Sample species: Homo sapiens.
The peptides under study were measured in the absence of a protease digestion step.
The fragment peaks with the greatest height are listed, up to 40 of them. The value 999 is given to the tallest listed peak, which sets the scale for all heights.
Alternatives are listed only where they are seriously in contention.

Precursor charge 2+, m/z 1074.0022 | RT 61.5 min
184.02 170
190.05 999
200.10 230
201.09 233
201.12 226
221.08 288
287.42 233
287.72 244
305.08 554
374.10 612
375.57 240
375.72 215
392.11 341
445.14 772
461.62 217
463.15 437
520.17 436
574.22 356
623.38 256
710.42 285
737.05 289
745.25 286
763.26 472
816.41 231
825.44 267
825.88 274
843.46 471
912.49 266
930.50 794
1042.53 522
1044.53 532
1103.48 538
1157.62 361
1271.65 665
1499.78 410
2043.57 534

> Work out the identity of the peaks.
y2 at 221.08 | y8 at 843.46 | y9 at 930.50 | y10 at 1044.53 | y11 at 1157.62 | y12 at 1271.65 | y14 at 1499.78 | b1 at 190.05 | b2 at 305.08 | b3 at 392.11 | b4 at 463.15 | b5 at 520.17 | b7 at 763.26 | b10 at 1103.48 | y8-H2O at 825.44 | y9-H2O at 912.49 | b3-H2O at 374.10 | b4-H2O at 445.14 | b7-H2O at 745.25 | int. LS at 201.12

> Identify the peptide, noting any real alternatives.
[+42.0106]-M[+15.9949]DSAGQDINLNSPNKGLLSD
Probability: 99%